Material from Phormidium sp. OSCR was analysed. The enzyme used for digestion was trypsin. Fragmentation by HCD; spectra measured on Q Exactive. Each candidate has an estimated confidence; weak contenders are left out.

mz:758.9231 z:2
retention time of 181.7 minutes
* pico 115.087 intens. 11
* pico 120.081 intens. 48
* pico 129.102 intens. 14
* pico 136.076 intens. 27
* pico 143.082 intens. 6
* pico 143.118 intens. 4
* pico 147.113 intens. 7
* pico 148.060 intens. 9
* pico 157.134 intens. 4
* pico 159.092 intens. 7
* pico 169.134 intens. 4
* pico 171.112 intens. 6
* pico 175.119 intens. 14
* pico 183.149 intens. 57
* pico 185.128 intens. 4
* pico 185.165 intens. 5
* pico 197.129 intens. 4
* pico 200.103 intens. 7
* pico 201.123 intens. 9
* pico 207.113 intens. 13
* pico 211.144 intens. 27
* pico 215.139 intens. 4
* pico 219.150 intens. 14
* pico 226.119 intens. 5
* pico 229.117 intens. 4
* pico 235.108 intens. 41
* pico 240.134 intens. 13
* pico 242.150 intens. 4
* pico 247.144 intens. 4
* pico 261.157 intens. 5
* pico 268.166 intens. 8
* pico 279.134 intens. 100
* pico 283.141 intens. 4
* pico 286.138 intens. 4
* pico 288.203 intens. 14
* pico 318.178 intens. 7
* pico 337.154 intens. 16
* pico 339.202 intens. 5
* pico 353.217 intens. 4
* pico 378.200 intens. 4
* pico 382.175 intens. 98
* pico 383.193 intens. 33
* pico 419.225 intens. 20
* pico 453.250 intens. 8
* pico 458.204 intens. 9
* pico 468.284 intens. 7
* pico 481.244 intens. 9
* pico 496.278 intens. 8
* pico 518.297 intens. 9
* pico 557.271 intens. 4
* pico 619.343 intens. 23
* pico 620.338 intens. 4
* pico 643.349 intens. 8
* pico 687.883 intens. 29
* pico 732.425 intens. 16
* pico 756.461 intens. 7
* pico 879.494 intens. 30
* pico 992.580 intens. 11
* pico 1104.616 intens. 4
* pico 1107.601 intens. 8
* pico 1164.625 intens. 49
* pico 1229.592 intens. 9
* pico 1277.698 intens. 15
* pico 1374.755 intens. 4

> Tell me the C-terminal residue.
The residue is lysine (K).

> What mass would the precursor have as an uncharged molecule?
That works out to 1515.832 Da: (m/z − 1.00728) × 2.

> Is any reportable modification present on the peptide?
No, there is none to report.

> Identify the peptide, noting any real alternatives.
AAPLGDLFITVTGNK
How sure: secure, 98%

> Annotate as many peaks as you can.
147.113: y_1, 261.157: y_2, 318.178: y_3, 419.225: y_4, 518.297: y_5, 619.343: y_6, 732.425: y_7, 879.494: y_8, 992.580: y_9, 1107.601: y_10, 1164.625: y_11, 1277.698: y_12, 1374.755: y_13, 687.883: y_13++, 143.082: b_2, 240.134: b_3, 353.217: b_4, 129.102: y_1-H2O, 620.338: b_7-H2O, 115.087: a_2, 268.166: PLG internal, 286.138: LGD internal, 339.202: APLG internal, 383.193: PLGD internal, 496.278: PLGDL internal, 643.349: PLGDLF internal, 120.081: immonium F